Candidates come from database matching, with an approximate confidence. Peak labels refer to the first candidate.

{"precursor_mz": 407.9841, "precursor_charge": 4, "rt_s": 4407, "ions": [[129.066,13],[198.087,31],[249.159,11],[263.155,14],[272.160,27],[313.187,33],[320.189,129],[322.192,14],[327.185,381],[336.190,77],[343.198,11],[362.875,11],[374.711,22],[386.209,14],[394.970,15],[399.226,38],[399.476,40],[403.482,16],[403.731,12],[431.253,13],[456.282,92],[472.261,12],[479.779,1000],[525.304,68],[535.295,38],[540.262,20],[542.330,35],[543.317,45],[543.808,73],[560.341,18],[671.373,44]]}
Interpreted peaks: [(374.711, "y6(2+)"), (431.253, "y7(2+)"), (479.779, "y8(2+)"), (320.189, "y8(3+)"), (543.808, "y9(2+)"), (362.875, "y9(3+)"), (343.198, "b3"), (456.282, "b4"), (543.317, "b5"), (272.160, "b5(2+)"), (671.373, "b6"), (336.190, "b6(2+)"), (535.295, "y9-NH3(2+)"), (525.304, "b5-H2O"), (263.155, "b5-H2O(2+)"), (327.185, "b6-H2O(2+)"), (403.482, "precursor-H2O(4+)"), (403.731, "precursor-NH3(4+)")]
First choice: KVDLSQPLIATC[Carbamidomethyl]RK
Estimated confidence: fairly high, 90%
Modifications: carbamidomethylation on C12
Molecular formula: C70H125N21O21S
Calculated mass: 1627.9080 Da
Precursor mass error: -0.4 ppm
Explained intensity: 88%
Protein's organism: Mus musculus
Stretches of unproven order: K1-D3, I9-K14

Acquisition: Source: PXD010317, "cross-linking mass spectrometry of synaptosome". The biological source of the sample is Mus musculus. Experimental condition: run type: fraction series; strain: C57BL/6; material: hippocampus; extract: synaptosome fraction; treatment: DSSO cross-linking; fraction: SCX fraction 19. Peptides were generated by digestion with trypsin. MS/MS on LTQ Orbitrap Elite, fragmentation by CID.